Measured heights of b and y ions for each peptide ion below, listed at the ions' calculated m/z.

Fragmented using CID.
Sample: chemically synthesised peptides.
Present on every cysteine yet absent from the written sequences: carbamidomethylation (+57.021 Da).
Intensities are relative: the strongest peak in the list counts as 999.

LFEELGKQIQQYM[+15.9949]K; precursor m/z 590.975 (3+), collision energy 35
peak 229.109 1 <y3(2+)>
peak 261.160 82 <b2>
peak 293.139 2 <y4(2+)>
peak 294.148 6 <y2>
peak 357.168 10 <y5(2+)>
peak 390.202 22 <b3>
peak 409.226 2 <b7(2+)>
peak 413.710 11 <y6(2+)>
peak 457.212 24 <y3>
peak 473.256 25 <b8(2+)>
peak 477.739 11 <y7(2+)>
peak 519.245 34 <b4>
peak 529.798 24 <b9(2+)>
peak 541.787 17 <y8(2+)>
peak 570.298 195 <y9(2+)>
peak 585.270 9 <y4>
peak 593.827 1 <b10(2+)>
peak 626.840 75 <y10(2+)>
peak 632.329 46 <b5>
peak 657.856 18 <b11(2+)>
peak 689.350 8 <b6>
peak 691.361 178 <y11(2+)>
peak 713.329 78 <y5>
peak 739.388 8 <b12(2+)>
peak 755.882 999 <y12(2+)>
peak 812.906 36 <b13(2+)>
peak 817.445 14 <b7>
peak 826.413 15 <y6>
peak 829.416 132 <y13(2+)>
peak 945.504 38 <b8>
peak 954.471 5 <y7>
peak 1058.588 9 <b9>
peak 1082.566 1 <y8>
peak 1139.588 1 <y9>
peak 1186.647 2 <b10>
peak 1252.672 1 <y10>
peak 1314.705 1 <b11>

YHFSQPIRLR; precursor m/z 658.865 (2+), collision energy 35
peak 288.203 75 <y2>
peak 301.130 999 <b2>
peak 332.148 3 <b5(2+)>
peak 380.674 3 <b6(2+)>
peak 391.753 14 <y6(2+)>
peak 435.269 44 <y7(2+)>
peak 437.216 4 <b7(2+)>
peak 444.304 64 <y3>
peak 448.198 579 <b3>
peak 508.804 342 <y8(2+)>
peak 515.267 54 <b8(2+)>
peak 535.230 98 <b4>
peak 557.388 29 <y4>
peak 571.809 71 <b9(2+)>
peak 577.333 290 <y9(2+)>
peak 654.441 46 <y5>
peak 663.289 49 <b5>
peak 760.341 5 <b6>
peak 782.500 113 <y6>
peak 869.532 262 <y7>
peak 873.425 32 <b7>
peak 1016.600 297 <y8>
peak 1029.526 138 <b8>
peak 1142.611 306 <b9>
peak 1153.659 5 <y9>

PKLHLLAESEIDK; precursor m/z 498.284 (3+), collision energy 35
peak 147.113 16 <y1>
peak 188.116 1 <y3(2+)>
peak 226.155 48 <b2>
peak 238.653 25 <b4(2+)>
peak 262.140 77 <y2>
peak 295.195 316 <b5(2+)>
peak 296.153 20 <y5(2+)>
peak 339.239 43 <b3>
peak 351.737 999 <b6(2+)>
peak 360.674 3 <y6(2+)>
peak 375.224 86 <y3>
peak 387.255 410 <b7(2+)>
peak 396.193 11 <y7(2+)>
peak 451.777 301 <b8(2+)>
peak 452.735 94 <y8(2+)>
peak 476.298 172 <b4>
peak 504.266 15 <y4>
peak 509.277 19 <y9(2+)>
peak 559.814 89 <b10(2+)>
peak 577.806 48 <y10(2+)>
peak 589.382 214 <b5>
peak 591.298 279 <y5>
peak 616.356 96 <b11(2+)>
peak 634.348 272 <y11(2+)>
peak 673.869 215 <b12(2+)>
peak 698.396 187 <y12(2+)>
peak 702.466 87 <b6>
peak 720.341 329 <y6>
peak 773.503 49 <b7>
peak 791.378 806 <y7>
peak 902.546 19 <b8>
peak 904.462 210 <y8>
peak 1017.546 39 <y9>
peak 1118.620 5 <b10>
peak 1154.605 3 <y10>

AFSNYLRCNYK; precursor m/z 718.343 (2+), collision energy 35
peak 219.113 49 <b2>
peak 306.145 35 <b3>
peak 310.176 103 <y2>
peak 420.188 31 <b4>
peak 424.219 55 <y3>
peak 426.722 11 <b7(2+)>
peak 427.221 8 <y6(2+)>
peak 508.753 72 <y7(2+)>
peak 563.759 65 <b9(2+)>
peak 565.774 172 <y8(2+)>
peak 583.251 138 <b5>
peak 584.250 265 <y4>
peak 609.290 999 <y9(2+)>
peak 645.290 101 <b10(2+)>
peak 682.824 312 <y10(2+)>
peak 696.335 128 <b6>
peak 740.351 318 <y5>
peak 852.436 332 <b7>
peak 853.435 479 <y6>
peak 1012.467 119 <b8>
peak 1016.498 198 <y7>
peak 1126.510 500 <b9>
peak 1130.541 126 <y8>
peak 1217.573 231 <y9>
peak 1289.573 561 <b10>
peak 1364.642 4 <y10>